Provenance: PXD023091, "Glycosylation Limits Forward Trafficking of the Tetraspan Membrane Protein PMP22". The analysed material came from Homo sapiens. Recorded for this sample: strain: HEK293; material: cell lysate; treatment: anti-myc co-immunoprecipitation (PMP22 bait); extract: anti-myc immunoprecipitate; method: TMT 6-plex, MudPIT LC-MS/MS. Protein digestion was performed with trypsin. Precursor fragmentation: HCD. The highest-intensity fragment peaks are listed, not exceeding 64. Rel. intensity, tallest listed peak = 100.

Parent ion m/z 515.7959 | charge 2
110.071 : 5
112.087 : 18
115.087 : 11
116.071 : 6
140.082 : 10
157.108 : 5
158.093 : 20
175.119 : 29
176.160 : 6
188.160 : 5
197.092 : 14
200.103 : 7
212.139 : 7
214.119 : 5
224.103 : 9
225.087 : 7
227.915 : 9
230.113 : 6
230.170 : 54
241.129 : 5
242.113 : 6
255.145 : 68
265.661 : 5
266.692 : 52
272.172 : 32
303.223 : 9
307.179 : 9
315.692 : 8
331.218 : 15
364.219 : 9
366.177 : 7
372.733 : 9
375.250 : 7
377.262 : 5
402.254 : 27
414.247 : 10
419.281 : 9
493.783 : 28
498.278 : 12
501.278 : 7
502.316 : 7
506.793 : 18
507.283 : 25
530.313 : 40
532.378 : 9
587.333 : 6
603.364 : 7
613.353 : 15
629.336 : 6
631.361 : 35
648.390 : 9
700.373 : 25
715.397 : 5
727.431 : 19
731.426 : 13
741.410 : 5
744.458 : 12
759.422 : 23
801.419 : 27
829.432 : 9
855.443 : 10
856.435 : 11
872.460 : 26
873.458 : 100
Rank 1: [TMT6plex]-TAQTQPR
How sure: very strong
Calculated mass: 1029.5770 Da
Matched intensity: 49%
Bond coverage: 6 of 6
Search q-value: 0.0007
Neutral mass: 1029.577 Da
Specificity: one end was not made by the enzyme
Residues the ladder does not order: none
Annotation: 175.12 [y1 +R]; 272.17 [y2 +P]; 501.28 [y4 +TQ]; 629.34 [y5 +Q]; 700.37 [y6 +A]; 331.22 [b1 +[TMT6plex]-T]; 402.25 [b2 +A]; 530.31 [b3 +Q]; 631.36 [b4 +T]; 759.42 [b5 +Q]; 157.11 [y1-18]; 158.09 [y1-17]; 255.15 [y2-17]; 613.35 [b4-18]; 741.41 [b5-18]; 303.22 [a1]; 502.32 [a3]; 603.36 [a4]; 731.43 [a5]; 506.79 [p-18^2]; 507.28 [p-17^2]; 112.09 [imm R-17]; 230.17 [tag ion]